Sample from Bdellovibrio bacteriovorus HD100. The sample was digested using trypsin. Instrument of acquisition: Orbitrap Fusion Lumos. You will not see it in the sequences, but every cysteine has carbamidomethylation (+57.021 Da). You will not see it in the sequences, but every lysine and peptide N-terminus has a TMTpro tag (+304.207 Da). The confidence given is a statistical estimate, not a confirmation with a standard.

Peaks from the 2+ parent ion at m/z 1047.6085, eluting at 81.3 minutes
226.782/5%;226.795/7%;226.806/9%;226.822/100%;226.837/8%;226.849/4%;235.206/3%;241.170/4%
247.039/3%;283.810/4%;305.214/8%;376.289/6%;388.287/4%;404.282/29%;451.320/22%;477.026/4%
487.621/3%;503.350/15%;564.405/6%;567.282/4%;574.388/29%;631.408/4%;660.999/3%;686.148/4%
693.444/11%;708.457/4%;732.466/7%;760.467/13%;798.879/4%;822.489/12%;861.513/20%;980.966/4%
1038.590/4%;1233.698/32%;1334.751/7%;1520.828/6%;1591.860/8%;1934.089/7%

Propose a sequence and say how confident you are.
VVAWTPNTVEELK - very strong

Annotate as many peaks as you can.
ion	m/z
y1 +K	451.320
y2 +L	564.405
y3 +E	693.444
y4 +E	822.489
y8	1233.698
y9 +T	1334.751
y10 +W	1520.828
y11 +A	1591.860
b1 +V	404.282
b2 +V	503.350
b3 +A	574.388
b4 +W	760.467
b5 +T	861.513
a1	376.289
prec-H2O(2+)	1038.590
intact tag	305.214

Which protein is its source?
UgpQ protein (ugpQ, Q6MJG0), residues 273 to 285.